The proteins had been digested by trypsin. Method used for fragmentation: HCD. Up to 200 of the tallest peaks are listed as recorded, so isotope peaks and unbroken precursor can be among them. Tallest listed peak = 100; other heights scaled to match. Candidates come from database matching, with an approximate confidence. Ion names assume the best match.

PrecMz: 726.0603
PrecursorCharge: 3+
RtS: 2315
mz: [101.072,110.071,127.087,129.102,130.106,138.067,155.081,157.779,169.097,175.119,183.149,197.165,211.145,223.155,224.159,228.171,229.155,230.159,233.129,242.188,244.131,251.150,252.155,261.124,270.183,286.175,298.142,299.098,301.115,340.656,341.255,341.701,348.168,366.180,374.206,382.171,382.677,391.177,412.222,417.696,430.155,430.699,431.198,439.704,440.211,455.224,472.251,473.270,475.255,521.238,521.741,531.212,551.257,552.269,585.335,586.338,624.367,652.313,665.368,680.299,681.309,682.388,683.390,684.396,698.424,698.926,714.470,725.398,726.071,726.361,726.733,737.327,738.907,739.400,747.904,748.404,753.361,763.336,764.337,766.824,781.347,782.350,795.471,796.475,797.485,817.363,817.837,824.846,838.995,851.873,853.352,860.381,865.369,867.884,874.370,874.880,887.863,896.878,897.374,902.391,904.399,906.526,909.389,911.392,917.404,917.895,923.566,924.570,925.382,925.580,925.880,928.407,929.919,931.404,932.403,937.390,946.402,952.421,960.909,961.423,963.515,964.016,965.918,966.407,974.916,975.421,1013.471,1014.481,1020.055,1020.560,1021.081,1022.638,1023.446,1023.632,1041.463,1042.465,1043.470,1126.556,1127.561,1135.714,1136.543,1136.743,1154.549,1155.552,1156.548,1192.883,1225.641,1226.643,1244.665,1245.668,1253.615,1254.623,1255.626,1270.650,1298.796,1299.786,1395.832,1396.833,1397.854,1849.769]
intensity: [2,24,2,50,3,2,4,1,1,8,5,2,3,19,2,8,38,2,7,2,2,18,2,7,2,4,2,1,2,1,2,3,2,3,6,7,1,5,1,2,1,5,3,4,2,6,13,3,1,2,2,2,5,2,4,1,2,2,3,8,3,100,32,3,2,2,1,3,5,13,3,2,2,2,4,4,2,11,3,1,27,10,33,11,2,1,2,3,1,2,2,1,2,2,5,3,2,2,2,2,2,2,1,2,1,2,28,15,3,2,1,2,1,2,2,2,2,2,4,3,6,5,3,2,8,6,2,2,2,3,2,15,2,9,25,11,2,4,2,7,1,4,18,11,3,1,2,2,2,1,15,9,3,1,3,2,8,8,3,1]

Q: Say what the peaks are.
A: y1 at 175.119, y4 at 472.251, y5 at 585.335, y6 at 682.388, y6^2 at 341.701, y7 at 795.471, y8 at 923.566, y9 at 1022.638, y10 at 1135.714, y12 at 1395.832, y12^2 at 698.424, y17^2 at 963.515, y18^2 at 1020.055, b2 at 251.150, b3 at 366.180, b5 at 551.257, b6 at 680.299, b6^2 at 340.656, b7 at 781.347, b7^2 at 391.177, b8^2 at 439.704, b9 at 1041.463, b9^2 at 521.238, b10 at 1154.549, b11 at 1253.615, b13^2 at 747.904, y4-NH3 at 455.224, y6-NH3 at 665.368, b3-H2O at 348.168, b7-H2O at 763.336, b7-H2O^2 at 382.171, b8-H2O^2 at 430.699, b9-H2O at 1023.446, b10-H2O at 1136.543, a2 at 223.155, a9 at 1013.471, a10 at 1126.556, internal-PA at 169.097, internal-LP-CO at 183.149, internal-LP at 211.145, internal-VK at 228.171, internal-PY-CO at 233.129, internal-KL at 242.188, internal-PY at 261.124, internal-PAE at 298.142, internal-DGQ at 301.115, internal-LVK at 341.255, internal-PYL at 374.206, internal-DGQE at 430.155, internal-TPYL at 475.255, immonium Q at 101.072, immonium H at 110.071, a2+i at 224.159, b2+i at 252.155, b8-H2O^2+i at 431.198, b9^2+i at 521.741, y5+i at 586.338, y6+i at 683.390, y6+2i at 684.396, y12^2+i at 698.926, b13^2+i at 748.404, b7-H2O+i at 764.337, b7+i at 782.350, y7+i at 796.475, y7+2i at 797.485, y8+i at 924.570, y8+2i at 925.580, y17^2+i at 964.016, a9+i at 1014.481, y18^2+i at 1020.560, b9+i at 1042.465, b9+2i at 1043.470, a10+i at 1127.561, b10+i at 1155.552, b10+2i at 1156.548, b11+i at 1254.623, b11+2i at 1255.626, y12+i at 1396.833

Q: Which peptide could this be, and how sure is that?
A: HLDGQETPYLVKLPLPAER, probability 0.99

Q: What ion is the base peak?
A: The peak at m/z 682.388 comes from y6, that is, the last 6 residues (PLPAER), charge 1+.